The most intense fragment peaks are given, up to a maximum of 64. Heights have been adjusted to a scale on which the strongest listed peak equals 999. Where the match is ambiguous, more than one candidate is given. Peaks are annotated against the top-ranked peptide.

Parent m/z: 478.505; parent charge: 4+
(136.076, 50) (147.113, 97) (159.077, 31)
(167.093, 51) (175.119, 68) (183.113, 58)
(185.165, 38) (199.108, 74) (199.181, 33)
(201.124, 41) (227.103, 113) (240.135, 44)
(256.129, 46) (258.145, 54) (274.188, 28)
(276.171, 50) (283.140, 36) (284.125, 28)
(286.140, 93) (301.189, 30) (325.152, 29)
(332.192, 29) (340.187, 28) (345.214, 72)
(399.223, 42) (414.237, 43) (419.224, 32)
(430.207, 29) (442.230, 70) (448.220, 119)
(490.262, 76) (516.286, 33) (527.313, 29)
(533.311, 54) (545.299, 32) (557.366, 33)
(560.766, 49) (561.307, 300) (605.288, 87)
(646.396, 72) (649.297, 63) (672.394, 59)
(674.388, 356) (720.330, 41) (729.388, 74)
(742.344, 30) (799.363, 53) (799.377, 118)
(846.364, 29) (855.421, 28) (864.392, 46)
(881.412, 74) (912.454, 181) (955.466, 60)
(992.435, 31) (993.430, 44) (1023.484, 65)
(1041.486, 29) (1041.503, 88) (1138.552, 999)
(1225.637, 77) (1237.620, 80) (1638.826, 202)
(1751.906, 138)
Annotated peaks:
* 147.11 = y1 +K
* 332.19 = y3 +GQ
* 419.22 = y4 +S
* 490.26 = y5 +A
* 605.29 = y6 +D
* 799.36 = y7 +H[Carbamidomethyl]
* 912.45 = y8 +L
* 1041.50 = y9 +E
* 1138.55 = y10 +P
* 1237.62 = y11 +V
* 276.17 = b2 +FK
* 448.22 = b4 +GD
* 561.31 = b5 +I
* 674.39 = b6 +I
* 258.15 = y2-17
* 1023.48 = y9-18
* 560.77 = y10-18(2+)
* 430.21 = b4-18
* 533.31 = a5
* 646.40 = a6
* 159.08 = AS internal
* 199.11 = PE-28 internal
* 227.10 = PE internal
* 286.14 = GDI internal
* 340.19 = PEL internal
* 399.22 = GDII internal
* 414.24 = KGDI internal
* 649.30 = PELH[Carbamidomethyl]D internal
* 720.33 = PELH[Carbamidomethyl]DA internal
Candidate sequences:
1. FKGDIIVPELH[Carbamidomethyl]DASGQK 0.70
Neutral mass: 1909.991 Da

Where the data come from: Source species: Sordaria macrospora. Protease used: trypsin. The experiment used Q Exactive HF as its mass spectrometer. Multiply charged fragments may be listed at their singly charged m/z, since the data were charge-deconvoluted.